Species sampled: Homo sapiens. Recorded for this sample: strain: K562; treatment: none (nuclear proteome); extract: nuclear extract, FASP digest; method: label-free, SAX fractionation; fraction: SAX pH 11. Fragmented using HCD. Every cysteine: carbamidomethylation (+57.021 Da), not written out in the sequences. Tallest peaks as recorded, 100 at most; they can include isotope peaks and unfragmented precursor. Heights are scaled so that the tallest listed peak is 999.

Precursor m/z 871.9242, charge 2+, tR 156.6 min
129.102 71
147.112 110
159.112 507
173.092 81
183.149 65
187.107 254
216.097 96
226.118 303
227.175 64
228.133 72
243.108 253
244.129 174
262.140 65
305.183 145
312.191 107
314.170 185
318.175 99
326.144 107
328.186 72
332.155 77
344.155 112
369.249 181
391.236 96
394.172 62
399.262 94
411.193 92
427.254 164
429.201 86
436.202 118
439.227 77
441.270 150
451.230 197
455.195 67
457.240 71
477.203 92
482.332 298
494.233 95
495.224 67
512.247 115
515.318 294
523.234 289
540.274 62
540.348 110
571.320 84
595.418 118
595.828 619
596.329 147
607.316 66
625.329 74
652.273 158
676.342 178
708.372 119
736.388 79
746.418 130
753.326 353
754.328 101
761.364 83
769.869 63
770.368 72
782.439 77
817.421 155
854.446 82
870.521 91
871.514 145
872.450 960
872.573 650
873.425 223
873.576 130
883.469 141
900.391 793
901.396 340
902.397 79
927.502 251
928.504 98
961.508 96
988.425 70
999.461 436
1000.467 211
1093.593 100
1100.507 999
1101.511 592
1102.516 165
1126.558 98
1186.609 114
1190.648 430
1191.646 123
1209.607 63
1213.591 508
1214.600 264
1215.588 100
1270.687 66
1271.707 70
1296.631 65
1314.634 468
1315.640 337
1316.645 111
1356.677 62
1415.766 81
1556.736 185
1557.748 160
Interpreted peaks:
147.11,y_1
262.14,y_2
436.20,y_4
523.23,y_5
652.27,y_6
753.33,y_7
900.39,y_8
999.46,y_9
1100.51,y_10
1213.59,y_11
1314.63,y_12
1556.74,y_15
187.11,b_2
244.13,b_3
129.10,y_1-H2O
1296.63,y_12-H2O
769.87,y_15-H2O^2
770.37,y_15-NH3^2
226.12,b_3-H2O
411.19,b_5-H2O
512.25,b_6-H2O
625.33,b_7-H2O
159.11,a_2
243.11,int. GGQ
344.16,int. GGQT
754.33,y_7 iso1
901.40,y_8 iso1
902.40,y_8 iso2
1000.47,y_9 iso1
1101.51,y_10 iso1
1102.52,y_10 iso2
1214.60,y_11 iso1
1315.64,y_12 iso1
1316.65,y_12 iso2
1557.75,y_15 iso1
Putative IDs: {"SVGGQTLTVFTESSSDK": "firm"}
Formula: C73H119N19O30
Monoisotopic mass: 1741.8370 Da
Precursor mass error: -1.8 ppm
Matched intensity: 49%
Bonds covered: 13 of 16
From protein: General transcription factor IIF subunit 2 (GTF2F2, P13984)
Taxon: Homo sapiens
Precursor neutral mass: 1741.834 Da
Residues whose order the peaks leave open: S1-V2, G4-Q5